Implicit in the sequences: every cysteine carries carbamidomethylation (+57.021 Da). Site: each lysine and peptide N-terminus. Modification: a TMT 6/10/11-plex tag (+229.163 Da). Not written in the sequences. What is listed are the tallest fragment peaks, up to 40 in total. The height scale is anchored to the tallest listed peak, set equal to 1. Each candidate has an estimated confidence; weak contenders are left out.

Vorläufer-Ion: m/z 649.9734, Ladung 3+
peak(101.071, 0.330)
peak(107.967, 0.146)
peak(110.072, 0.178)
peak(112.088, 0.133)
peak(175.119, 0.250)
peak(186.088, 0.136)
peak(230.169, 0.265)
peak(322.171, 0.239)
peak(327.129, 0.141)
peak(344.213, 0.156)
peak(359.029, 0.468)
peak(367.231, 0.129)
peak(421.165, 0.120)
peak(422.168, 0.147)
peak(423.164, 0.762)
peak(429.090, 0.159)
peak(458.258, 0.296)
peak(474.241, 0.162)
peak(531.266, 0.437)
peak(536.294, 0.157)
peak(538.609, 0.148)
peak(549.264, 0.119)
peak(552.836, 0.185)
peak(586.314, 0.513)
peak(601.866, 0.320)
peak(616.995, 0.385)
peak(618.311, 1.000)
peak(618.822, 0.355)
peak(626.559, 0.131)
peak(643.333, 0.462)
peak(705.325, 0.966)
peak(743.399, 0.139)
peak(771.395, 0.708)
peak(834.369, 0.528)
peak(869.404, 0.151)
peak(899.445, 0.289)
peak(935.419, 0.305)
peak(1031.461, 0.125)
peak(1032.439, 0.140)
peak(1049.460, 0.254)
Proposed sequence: NNQGQQNTESSGGQGGR (secure, 99%)
Molecular formula: C71[13C]4H123N28[15N]O32 | Calculated monoisotopic mass: 1946.8993 Da | Error: -0.5 ppm | Intensity explained: 55% | Bond coverage: 12 of 16 | Neutral mass: 1946.898 Da | Residues whose order the peaks leave open: G13-G16
Peak labels: 101.071 immonium Q, 112.088 immonium R-NH3, 175.119 y1, 186.088 internal QG, 230.169 tag ion, 344.213 b1, 458.258 b2, 474.241 y5, 531.266 y6, 586.314 b3, 643.333 b4, 705.325 y8, 743.399 a5, 771.395 b5, 834.369 y9, 899.445 b6, 935.419 y10, 1031.461 y11-H2O, 1032.439 y11-NH3, 1049.460 y11

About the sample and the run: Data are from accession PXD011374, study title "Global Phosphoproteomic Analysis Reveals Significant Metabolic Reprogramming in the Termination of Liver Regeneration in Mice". Organism of origin: Mus musculus. Experimental condition: material: liver; extract: phosphopeptides (IMAC enrichment). Cleavage enzyme: trypsin. Instrument: Q Exactive Plus (fragmentation by HCD).